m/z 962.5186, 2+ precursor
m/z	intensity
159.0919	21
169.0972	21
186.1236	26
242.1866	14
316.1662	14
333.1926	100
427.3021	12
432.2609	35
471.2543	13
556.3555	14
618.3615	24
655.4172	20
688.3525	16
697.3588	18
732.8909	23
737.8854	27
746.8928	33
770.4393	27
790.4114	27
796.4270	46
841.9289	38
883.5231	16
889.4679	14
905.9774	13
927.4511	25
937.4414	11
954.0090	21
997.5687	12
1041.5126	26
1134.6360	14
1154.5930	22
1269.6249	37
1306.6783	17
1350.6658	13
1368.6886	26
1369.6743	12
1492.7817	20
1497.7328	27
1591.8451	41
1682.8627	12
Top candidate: LKK[+57.0215]EVDINHGDSVVWK (fairly confident, 90%)
Modified residues: carbamidomethylation on K3 | Calculated monoisotopic mass: 1923.0214 Da | Precursor mass error: +0.6 ppm | Explained intensity: 83% | Cleavages seen: 14 of 15 | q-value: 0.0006 | Organism: Bombyx mori | Precursor neutral mass: 1923.023 Da | Order not fixed by the main ion series: G10-D11
Assigned peaks:
333.1926: y2
796.4270: b14++
1591.8451: b14
841.9289: y14++
1269.6249: y11
432.2609: y3
746.8928: b13++
737.8854: b13-H2O++
770.4393: b6
790.4114: y7
1497.7328: y13
1368.6886: y12
1041.5126: y9
618.3615: y5
1154.5930: y10
954.0090: parent-NH3++
159.0919: imm(W)
1492.7817: b13
655.4172: b5
697.3588: b12++
1306.6783: b11
883.5231: b7
688.3525: b12-H2O++
889.4679: b15++
316.1662: y2-NH3
1134.6360: b9
242.1866: b2
905.9774: y15++
427.3021: b3
997.5687: b8
1682.8627: y14

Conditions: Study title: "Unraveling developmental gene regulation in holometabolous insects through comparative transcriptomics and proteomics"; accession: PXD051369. The material is from Bombyx mori. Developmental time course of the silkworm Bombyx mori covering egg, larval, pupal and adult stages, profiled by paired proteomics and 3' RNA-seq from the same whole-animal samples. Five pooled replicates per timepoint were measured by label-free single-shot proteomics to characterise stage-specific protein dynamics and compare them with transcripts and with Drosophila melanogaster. Experimental condition: material: whole animal; time: egg, freshly laid (white); stage: egg. Digestion protease: trypsin. Note that the data were acquired on Orbitrap Exploris 480 with HCD fragmentation.